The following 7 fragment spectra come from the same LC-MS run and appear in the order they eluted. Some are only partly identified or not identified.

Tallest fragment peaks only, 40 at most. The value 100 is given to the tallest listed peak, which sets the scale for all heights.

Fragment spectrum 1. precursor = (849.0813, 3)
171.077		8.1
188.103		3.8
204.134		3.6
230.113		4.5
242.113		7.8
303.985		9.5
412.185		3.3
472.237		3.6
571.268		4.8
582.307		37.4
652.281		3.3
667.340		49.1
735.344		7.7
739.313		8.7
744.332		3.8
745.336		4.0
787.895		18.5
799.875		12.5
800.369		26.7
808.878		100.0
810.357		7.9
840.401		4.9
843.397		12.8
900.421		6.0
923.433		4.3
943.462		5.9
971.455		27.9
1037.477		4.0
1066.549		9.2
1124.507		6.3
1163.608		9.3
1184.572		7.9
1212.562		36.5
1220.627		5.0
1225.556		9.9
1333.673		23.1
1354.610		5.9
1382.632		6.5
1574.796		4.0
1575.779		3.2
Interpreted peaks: 667.340 y15^2+ | 582.307 y13^2+ | 1212.562 b14 | 971.455 b11 | 1333.673 y15 | 787.895 y18^2+ | 843.397 b9 | 1163.608 y13 | 1066.549 y12 | 171.077 int(P[+15.9949]G) | 1184.572 a14 | 242.113 int(GAP[+15.9949]) | 1382.632 b16 | 1124.507 b13-NH3 | 900.421 b10 | 943.462 a11 | 1220.627 y14 | 571.268 b13^2+ | 230.113 int(TGA) | 1574.796 y18 | 744.332 b8 | 204.134 y2 | 412.185 int(P[+15.9949]GAP[+15.9949]G)
Top hit: GDRGETGAVGAP[+15.9949]GAP[+15.9949]GPP[+15.9949]GSP[+15.9949]GPAGPIGK
Confidence: speculative, 30%
Other candidates: another sequence or form, fair, 70%

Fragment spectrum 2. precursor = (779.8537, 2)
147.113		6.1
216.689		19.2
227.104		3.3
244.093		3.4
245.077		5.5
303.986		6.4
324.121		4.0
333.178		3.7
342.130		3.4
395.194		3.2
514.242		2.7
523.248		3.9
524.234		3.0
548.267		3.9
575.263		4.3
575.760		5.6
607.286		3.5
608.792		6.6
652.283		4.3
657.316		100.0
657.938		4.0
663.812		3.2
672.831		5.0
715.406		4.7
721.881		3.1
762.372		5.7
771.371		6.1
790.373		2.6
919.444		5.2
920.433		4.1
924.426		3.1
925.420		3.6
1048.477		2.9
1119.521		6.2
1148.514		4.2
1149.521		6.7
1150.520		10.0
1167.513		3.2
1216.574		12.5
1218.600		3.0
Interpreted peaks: 657.316 y12^2+ | 1216.574 y11 | 608.792 y11^2+ | 1119.521 y10 | 147.113 y1 | 245.077 b2 | 919.444 y8 | 324.121 b3-H2O | 548.267 y5 | 333.178 y3 | 342.130 b3 | 395.194 int(PPAE) | 524.234 int(PPAEE) | 1048.477 y9
Top hit: EDPPAEEELSQGEK as its M+1 isotope
Confidence: firm, 99%
Explained intensity: 56% | Cleavages seen: 8 of 13

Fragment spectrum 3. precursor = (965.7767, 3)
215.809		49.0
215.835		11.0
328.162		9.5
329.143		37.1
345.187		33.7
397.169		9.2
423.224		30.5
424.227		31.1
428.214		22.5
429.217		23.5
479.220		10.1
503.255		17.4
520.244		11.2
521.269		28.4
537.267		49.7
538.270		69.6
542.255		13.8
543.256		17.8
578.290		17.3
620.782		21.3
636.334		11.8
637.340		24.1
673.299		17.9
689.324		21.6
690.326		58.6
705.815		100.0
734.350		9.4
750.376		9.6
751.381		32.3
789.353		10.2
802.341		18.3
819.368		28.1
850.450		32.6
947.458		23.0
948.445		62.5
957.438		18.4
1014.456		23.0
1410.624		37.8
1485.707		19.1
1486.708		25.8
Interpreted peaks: 705.815 y15^2+ | 1410.624 y15 | 329.143 int(GTP[+15.9949]G) | 345.187 y3 | 521.269 b6 | 1486.708 b17 13C | 429.217 y4-NH3 | 1014.456 y11 | 620.782 y13^2+ | 1485.707 b17 | 957.438 y10 | 503.255 y5 | 578.290 b7 | 789.353 y8 | 479.220 y10^2+ | 328.162 y3-NH3 | 397.169 int(EP[+15.9949]GP)
Top hit: GPP[+15.9949]GPVGPP[+15.9949]GSNGPVGEP[+15.9949]GPEGPAGNDGTP[+15.9949]GR
Confidence: speculative, 30%
Other candidates: another sequence or form, fair, 70%

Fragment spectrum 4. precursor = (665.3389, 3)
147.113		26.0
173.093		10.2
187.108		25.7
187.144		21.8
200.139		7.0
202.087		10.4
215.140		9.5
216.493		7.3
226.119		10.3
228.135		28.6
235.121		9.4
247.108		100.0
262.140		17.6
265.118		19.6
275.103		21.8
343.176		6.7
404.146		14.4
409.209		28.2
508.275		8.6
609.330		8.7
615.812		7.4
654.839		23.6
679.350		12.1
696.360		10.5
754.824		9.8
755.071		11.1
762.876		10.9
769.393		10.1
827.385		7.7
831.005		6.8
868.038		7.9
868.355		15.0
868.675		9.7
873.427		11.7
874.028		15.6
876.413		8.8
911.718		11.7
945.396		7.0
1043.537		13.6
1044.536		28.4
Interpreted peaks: 228.135 b2 | 654.839 y12^2+ | 679.350 y7 | 762.876 y14^2+ | 200.139 a2
Top hit: INLESEPQEFKPIGAAHN
Confidence: good, 90%
Explained intensity: 13% | Cleavages seen: 4 of 17 | Peptide ends: one end was not made by the enzyme

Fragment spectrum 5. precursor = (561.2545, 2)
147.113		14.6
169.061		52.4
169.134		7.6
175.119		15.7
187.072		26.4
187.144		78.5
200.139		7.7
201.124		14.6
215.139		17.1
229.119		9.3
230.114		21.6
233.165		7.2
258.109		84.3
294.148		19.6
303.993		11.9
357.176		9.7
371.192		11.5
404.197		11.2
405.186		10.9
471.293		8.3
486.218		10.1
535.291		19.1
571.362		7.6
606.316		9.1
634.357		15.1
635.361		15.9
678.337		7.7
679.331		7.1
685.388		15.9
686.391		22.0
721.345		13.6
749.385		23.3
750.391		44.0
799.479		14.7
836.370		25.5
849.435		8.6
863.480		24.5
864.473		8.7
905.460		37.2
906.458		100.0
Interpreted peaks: 836.370 y6 | 175.119 y1 | 721.345 y5 | 606.316 y4
Top hit: GN[+0.9840]LDDFFHR
Confidence: fair, 80%
Other candidates: another sequence or form, speculative, 20%

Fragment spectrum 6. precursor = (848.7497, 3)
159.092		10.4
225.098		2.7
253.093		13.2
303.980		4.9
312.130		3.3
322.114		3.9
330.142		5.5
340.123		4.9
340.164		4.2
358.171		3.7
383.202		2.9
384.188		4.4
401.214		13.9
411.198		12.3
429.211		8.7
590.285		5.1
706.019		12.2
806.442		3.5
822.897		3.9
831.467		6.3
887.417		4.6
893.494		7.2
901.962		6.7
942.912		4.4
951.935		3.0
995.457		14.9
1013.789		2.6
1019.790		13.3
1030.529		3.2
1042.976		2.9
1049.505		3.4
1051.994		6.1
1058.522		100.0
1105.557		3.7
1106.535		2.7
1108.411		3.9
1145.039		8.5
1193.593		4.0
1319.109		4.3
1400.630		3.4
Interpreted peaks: 1058.522 y19^2+ | 401.214 a6 | 411.198 b6-H2O | 429.211 b6 | 901.962 y16^2+ | 330.142 b5 | 1193.593 y23^2+ | 358.171 int(QATG) | 312.130 b5-H2O
Top hit: ASGGGVPTDEEQATGLEREVMLAAR
Confidence: tentative, 60%
Other candidates: another sequence or form, tentative, 40%

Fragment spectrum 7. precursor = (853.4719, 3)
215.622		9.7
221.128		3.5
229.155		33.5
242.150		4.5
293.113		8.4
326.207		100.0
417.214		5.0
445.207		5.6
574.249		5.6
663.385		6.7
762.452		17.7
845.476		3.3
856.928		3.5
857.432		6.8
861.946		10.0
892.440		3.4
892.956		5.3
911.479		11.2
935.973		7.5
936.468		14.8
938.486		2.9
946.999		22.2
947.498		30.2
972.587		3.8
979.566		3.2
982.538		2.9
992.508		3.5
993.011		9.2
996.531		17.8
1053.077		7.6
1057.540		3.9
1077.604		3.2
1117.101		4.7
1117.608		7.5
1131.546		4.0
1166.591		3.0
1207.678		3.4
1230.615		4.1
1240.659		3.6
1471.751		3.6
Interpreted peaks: 326.207 y3 | 229.155 y2 | 947.498 b18^2+ 13C | 946.999 b18^2+ | 996.531 b19^2+ | 762.452 b7 | 911.479 b17^2+ | 861.946 b16^2+ | 1053.077 b20^2+ | 1117.608 b21^2+ 13C | 663.385 b6 | 1117.101 b21^2+ | 242.150 int(LQ) | 972.587 b9 | 1471.751 y14-H2O | 938.486 b18-NH3^2+
Top hit: VLLEAHVPLPHGTDNEVAVLQPPL
Confidence: good, 90%
Explained intensity: 69% | Cleavages seen: 10 of 23 | Peptide ends: one end was not made by the enzyme

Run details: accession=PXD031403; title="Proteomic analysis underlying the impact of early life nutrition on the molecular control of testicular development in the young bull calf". Species of origin: Bos taurus. Testis tissue homogenized, digested with PreOmics iST kit; label-free DDA on Q Exactive HF-X with M-Class UPLC, C18 column, 85 min gradient. Experimental condition: material: testes parenchyma. The proteins were cleaved with trypsin. Frag. method: HCD.